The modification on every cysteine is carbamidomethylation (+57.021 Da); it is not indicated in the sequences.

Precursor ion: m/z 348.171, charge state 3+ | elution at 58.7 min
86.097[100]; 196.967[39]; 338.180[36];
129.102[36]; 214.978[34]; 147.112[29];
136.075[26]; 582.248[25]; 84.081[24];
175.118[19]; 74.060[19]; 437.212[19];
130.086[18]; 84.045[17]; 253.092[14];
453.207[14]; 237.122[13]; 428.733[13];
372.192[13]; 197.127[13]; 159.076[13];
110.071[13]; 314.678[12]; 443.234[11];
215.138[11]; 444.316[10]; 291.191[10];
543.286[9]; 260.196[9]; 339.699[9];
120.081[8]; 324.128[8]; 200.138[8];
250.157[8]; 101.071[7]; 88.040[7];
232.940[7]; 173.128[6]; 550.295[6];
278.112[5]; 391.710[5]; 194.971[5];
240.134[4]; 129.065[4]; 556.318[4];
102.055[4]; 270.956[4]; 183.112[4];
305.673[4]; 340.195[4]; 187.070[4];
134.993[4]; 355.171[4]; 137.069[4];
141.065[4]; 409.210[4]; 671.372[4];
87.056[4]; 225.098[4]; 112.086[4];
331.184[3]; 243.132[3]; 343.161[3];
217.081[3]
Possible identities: no peptide assigned
Measured neutral mass: 1041.491 Da

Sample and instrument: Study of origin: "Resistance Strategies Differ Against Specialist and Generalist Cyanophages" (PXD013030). The sample: organism: Synechococcus; treatment: cyanophage infection. The protease used was trypsin. Tandem mass spectra were obtained on Q Exactive by means of HCD fragmentation.